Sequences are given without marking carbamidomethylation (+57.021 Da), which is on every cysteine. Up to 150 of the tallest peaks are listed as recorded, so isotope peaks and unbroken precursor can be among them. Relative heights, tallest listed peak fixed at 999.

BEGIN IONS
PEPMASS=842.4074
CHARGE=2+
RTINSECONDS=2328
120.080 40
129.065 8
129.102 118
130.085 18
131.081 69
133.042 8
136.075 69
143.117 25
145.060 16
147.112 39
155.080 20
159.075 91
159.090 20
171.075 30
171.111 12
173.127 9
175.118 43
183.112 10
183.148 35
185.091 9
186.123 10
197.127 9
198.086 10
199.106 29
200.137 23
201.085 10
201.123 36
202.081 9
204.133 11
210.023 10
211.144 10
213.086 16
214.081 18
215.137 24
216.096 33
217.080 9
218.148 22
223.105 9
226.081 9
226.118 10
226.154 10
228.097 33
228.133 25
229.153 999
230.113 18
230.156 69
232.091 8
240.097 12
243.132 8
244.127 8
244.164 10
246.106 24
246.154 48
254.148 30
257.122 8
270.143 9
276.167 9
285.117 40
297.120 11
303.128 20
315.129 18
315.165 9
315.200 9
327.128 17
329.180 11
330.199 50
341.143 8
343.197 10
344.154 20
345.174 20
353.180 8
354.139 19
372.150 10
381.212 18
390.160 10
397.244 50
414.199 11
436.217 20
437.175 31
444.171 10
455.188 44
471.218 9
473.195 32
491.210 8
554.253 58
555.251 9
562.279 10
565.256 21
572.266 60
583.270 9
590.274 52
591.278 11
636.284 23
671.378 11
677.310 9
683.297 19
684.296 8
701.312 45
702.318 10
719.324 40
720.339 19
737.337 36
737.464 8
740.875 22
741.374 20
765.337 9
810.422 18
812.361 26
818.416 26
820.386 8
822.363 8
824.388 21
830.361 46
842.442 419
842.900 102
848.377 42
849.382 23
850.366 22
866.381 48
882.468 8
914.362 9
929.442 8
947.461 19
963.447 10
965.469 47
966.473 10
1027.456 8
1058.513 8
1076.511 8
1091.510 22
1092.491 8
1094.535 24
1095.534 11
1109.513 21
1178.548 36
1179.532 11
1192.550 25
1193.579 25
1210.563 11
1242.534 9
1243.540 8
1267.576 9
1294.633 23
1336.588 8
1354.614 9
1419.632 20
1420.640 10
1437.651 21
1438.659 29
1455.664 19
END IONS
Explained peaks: 229.153 y2; 330.199 y3; 818.416 y8; 965.469 y9; 1094.535 y10; 1193.579 y11; 1294.633 y12; 159.075 b2; 246.106 b3; 303.128 b4; 390.160 b5; 491.210 b6; 590.274 b7; 719.324 b8; 866.381 b9; 1109.513 b11; 1210.563 b12; 1267.576 b13; 1354.614 b14; 1455.664 b15; 211.144 y2-H2O; 947.461 y9-H2O; 1076.511 y10-H2O; 228.097 b3-H2O; 285.117 b4-H2O; 372.150 b5-H2O; 473.195 b6-H2O; 572.266 b7-H2O; 701.312 b8-H2O; 848.377 b9-H2O; 1091.510 b11-H2O; 1092.491 b11-NH3; 1192.550 b12-H2O; 1336.588 b14-H2O; 1437.651 b15-H2O; 131.081 a2; 562.279 a7; 145.060 SG internal; 171.111 TP-CO internal; 173.127 TV-CO internal; 183.112 TV-H2O internal; 198.086 ASG-H2O internal; 199.106 TP internal; 201.123 TV internal; 214.081 SGS-H2O internal; 216.096 ASG internal; 217.080 DT internal; 232.091 SGS internal; 244.127 KD internal; 276.167 FK internal; 345.174 KDT internal; 120.080 imm(F); 230.156 y2 isotope; 591.278 b7 isotope; 702.318 b8-H2O isotope; 849.382 b9-H2O isotope; 966.473 y9 isotope; 1095.534 y10 isotope; 1438.659 b15-H2O isotope
Matches:
1. SASGSTVEFKDTGSTPI, 99%
Modifications: none | Chemical formula: C71H114N18O29 | Monoisotopic mass: 1682.7999 Da | Error: +0.2 ppm | Share of listed intensity explained: 52% | Bonds covered: 13 of 16 | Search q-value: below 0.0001 | Measured neutral mass: 1682.800 Da

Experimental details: The sample was taken from Phaeodactylum tricornutum. Experimental condition: material: cells. Digestion: trypsin. Acquisition instrument: Q Exactive Plus.